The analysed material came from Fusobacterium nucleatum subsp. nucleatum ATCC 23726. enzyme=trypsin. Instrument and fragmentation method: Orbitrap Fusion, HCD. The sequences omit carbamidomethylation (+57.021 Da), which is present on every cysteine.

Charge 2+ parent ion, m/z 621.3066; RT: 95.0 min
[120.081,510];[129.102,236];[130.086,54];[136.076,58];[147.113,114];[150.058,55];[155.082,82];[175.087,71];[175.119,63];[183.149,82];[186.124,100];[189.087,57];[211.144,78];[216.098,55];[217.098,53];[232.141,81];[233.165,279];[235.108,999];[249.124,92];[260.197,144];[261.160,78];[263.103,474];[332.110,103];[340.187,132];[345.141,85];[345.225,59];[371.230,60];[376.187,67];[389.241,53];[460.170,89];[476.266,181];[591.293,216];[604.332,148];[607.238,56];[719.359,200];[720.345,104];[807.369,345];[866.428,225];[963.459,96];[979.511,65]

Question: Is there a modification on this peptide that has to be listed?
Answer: No, none.

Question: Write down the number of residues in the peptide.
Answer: The peptide has 10 residues.

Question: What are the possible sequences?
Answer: DFLFDSQELK
Assignment confidence: secure

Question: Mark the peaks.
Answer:
m/z 120.08: F immonium
m/z 129.10: y1-H2O
m/z 130.09: y1-NH3
m/z 147.11: y1
m/z 216.10: internal-SQ
m/z 235.11: a2
m/z 260.20: y2
m/z 263.10: b2
m/z 345.14: internal-SQE
m/z 371.23: y3-H2O
m/z 376.19: b3
m/z 389.24: y3
m/z 460.17: internal-DSQE
m/z 604.33: y5
m/z 719.36: y6
m/z 866.43: y7
m/z 979.51: y8
Likely also present: FLGKPLELGVSEDMIGR/3 at m/z 621.00, with y1 175.12, y2 232.14, b2 261.16, y3 345.23, y4 476.27, y5 591.29, y7 807.37, y9 963.46